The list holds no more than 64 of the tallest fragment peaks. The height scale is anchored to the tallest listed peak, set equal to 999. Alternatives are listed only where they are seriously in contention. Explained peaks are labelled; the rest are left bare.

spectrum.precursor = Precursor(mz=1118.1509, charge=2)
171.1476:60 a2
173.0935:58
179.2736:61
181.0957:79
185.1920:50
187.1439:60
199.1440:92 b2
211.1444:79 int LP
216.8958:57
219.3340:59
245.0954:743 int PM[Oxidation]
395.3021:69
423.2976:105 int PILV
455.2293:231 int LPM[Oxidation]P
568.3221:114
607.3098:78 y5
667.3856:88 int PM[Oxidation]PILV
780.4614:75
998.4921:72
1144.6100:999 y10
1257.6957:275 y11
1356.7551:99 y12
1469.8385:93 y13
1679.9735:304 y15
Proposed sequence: VVLPM[Oxidation]PILVLPPIVMSMLEK
Chance of being right: 90%
Modified residues: oxidation on M5
Molecular formula: C105H183N21O25S3
Calculated mass: 2234.2856 Da
Explained intensity: 81%
Cleavages seen: 7 of 19
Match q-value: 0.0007
From protein: Sideroflexin-5 (Sfxn5, Q925N0)
Residues: 259-278
Order taken from the database: L3-M5, P6-I7, P11-M15, S16-K20

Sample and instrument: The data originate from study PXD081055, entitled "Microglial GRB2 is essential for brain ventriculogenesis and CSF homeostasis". Source organism: Mus musculus. The peptides come from proteins digested with trypsin. Which instrument and fragmentation? Q Exactive Plus and HCD.